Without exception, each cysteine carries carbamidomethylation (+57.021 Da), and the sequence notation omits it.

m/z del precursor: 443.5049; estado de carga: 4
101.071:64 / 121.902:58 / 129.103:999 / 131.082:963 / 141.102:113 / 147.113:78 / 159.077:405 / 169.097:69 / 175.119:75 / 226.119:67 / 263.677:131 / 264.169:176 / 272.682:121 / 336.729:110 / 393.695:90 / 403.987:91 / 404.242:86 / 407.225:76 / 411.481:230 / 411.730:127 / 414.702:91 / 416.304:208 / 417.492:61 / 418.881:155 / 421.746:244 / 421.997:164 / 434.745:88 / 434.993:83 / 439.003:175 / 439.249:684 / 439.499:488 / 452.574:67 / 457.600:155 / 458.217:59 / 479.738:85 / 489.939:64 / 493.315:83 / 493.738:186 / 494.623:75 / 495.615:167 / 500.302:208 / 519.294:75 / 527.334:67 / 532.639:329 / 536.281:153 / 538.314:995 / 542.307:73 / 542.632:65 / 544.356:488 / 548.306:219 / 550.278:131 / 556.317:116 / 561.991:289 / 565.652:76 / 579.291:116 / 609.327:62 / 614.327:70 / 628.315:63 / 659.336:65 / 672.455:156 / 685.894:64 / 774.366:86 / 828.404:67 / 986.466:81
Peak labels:
* 129.103 = y1-H2O
* 538.314 = y13 3+
* 131.082 = a2
* 439.249 = precursor-NH3 4+
* 439.499 = precursor-NH3 4+ isotope
* 544.356 = y4
* 159.077 = b2
* 561.991 = y14 3+
* 421.746 = y14 4+
* 500.302 = y12 3+
* 416.304 = y3
* 493.738 = b9 2+
* 264.169 = y4-NH3 2+
* 439.003 = precursor-H2O 4+
* 421.997 = y14 4+ isotope
* 672.455 = y5
* 457.600 = y11 3+
* 550.278 = b10 2+
* 272.682 = y4 2+
* 336.729 = y5 2+
* 403.987 = y13 4+
* 393.695 = b7 2+
* 404.242 = y13 4+ isotope
* 493.315 = y8 2+
* 986.466 = b9
* 147.113 = y1
* 542.307 = b14 3+
* 614.327 = b11 2+
* 527.334 = y4-NH3
* 452.574 = b12 3+
* 101.071 = imm Q
* 685.894 = y11 2+
* 458.217 = b8 2+
Proposed sequence: SANKNRDEAIKQLRK
Confidence: 99%
Mods: none
Formula: C73H131N27O24
Calculated mass: 1769.9860 Da
Precursor error: +2.5 ppm
Matched intensity: 72%
Bonds covered: 11 of 14
Species: Homo sapiens
Observed mass: 1769.990 Da

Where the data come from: The origin of the sample is Homo sapiens. Sample details: strain: HUVEC; material: endothelial cell lysate immunoprecipitate; treatment: untreated; time: 0 min; method: nanoLC-MS/MS Q Exactive, label-free DDA. Fragmentation method: HCD.